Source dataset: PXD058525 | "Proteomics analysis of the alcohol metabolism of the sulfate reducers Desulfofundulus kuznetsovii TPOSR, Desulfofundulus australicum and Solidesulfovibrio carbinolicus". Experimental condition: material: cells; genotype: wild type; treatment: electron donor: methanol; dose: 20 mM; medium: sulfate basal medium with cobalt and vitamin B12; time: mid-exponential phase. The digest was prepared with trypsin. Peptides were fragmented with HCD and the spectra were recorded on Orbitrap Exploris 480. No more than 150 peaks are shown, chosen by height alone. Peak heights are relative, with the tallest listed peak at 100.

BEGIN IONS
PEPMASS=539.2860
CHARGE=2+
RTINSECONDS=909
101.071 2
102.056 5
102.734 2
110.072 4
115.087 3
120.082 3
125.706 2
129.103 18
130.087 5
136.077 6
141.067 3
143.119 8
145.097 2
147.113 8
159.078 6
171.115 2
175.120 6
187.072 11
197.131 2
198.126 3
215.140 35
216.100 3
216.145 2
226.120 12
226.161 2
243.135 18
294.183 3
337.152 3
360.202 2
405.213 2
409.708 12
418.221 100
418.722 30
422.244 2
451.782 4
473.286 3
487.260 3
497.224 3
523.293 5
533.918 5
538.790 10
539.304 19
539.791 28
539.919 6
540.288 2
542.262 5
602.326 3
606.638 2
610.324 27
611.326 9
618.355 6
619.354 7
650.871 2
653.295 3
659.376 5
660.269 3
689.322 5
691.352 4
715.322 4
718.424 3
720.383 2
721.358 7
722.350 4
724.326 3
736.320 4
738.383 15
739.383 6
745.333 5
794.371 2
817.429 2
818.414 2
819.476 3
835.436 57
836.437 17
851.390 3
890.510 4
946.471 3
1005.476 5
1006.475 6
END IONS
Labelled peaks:
147.11: y1
294.18: y2
422.24: y3
523.29: y4
610.32: y5
738.38: y6
835.44: y7
418.22: y7++
243.14: b2
129.10: y1-H2O
130.09: y1-NH3
405.21: y3-NH3
721.36: y6-NH3
817.43: y7-H2O
818.41: y7-NH3
409.71: y7-NH3++
946.47: y8-H2O
215.14: a2
198.13: internal PQ-CO
216.10: internal QS
226.12: internal PQ
542.26: internal PQSTQ
101.07: immonium Q
102.06: immonium E
120.08: immonium F
216.15: a2 13C
418.72: y7++ 13C
611.33: y5 13C
739.38: y6 13C
836.44: y7 13C
Match: LEPQSTQFK, 99%
PTMs: none; Chemical formula: C48H76N12O16; Monoisotopic mass: 1076.5502 Da; Precursor error: +6.7 ppm; Source protein: Gingipain domain-containing protein (C3Y92_03955, A0A4P6HYL8); Neutral mass: 1076.557 Da; Order not fixed by the main ion series: L1-E2